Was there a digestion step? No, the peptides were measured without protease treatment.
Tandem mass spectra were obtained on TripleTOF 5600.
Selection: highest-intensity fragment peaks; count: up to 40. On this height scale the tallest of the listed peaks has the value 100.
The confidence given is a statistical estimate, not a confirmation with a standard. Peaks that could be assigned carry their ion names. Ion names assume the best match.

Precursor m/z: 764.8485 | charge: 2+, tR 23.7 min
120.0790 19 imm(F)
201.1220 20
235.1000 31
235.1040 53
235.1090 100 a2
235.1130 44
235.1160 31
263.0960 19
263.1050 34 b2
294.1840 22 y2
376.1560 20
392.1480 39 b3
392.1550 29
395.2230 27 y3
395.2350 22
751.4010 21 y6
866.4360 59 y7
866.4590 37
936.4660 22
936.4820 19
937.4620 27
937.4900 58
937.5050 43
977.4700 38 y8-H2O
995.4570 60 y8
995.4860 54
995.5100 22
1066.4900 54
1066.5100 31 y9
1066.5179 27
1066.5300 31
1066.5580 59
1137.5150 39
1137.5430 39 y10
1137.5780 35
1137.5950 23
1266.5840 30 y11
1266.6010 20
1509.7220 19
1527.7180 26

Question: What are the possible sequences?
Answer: DFEAAEDNELTFK, high, 99%

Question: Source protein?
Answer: Signal transducing adapter molecule 1 (STAM, Q92783), residues 220 to 232.

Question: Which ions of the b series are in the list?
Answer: b2 and b3.

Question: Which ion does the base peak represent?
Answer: m/z 235.1090 is due to a2, that is, the first 2 residues (DF), charge 1+, minus CO.

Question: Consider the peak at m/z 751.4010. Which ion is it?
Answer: m/z 751.4010, ion y6, the last 6 residues (NELTFK), charge 1+.